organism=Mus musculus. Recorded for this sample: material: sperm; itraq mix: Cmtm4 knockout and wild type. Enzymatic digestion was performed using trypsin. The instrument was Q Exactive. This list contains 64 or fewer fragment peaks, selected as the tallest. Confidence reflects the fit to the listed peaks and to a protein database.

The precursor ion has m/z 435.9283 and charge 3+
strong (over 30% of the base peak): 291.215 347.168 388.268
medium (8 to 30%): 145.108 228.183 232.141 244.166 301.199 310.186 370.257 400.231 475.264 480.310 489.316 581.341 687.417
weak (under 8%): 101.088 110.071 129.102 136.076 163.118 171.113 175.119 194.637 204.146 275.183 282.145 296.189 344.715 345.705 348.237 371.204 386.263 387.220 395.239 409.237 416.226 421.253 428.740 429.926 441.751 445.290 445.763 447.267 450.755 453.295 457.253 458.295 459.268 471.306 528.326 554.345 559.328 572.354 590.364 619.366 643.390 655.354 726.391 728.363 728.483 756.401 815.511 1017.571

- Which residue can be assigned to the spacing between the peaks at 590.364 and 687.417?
  The observed gap, 97.053, agrees with the residue mass of proline (P), 97.053.

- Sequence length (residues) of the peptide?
  Its length is 8 residues.

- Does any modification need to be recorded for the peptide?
  Yes. What should be reported: an iTRAQ 4-plex tag on the N-terminus, an iTRAQ 4-plex tag on K3 and an iTRAQ 4-plex tag on K8.

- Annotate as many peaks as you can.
  291.22: y1
388.27: y2
194.64: y2++
489.32: y3
590.36: y4
687.42: y5
480.31: y6++
232.14: b1
347.17: b2
619.37: b3
310.19: b3++
409.24: b5++
370.26: y2-H2O
471.31: y3-H2O
572.35: y4-H2O
400.23: b5-H2O++
450.76: b6-H2O++
204.15: a1
429.93: precursor-H2O+++
145.11: intact tag

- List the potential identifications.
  {"[+144.1021]-SDK[+144.1021]PTTPK[+144.1021]": "99%"}

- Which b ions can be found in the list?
  b1, b2, b3 and b5.

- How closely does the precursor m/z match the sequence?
  The calculated m/z equals 435.9295; accordingly, the error equals -2.6 ppm.

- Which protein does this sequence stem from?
  Calcium-binding tyrosine phosphorylation-regulated protein (Cabyr, Q9D424), residues 142 to 149.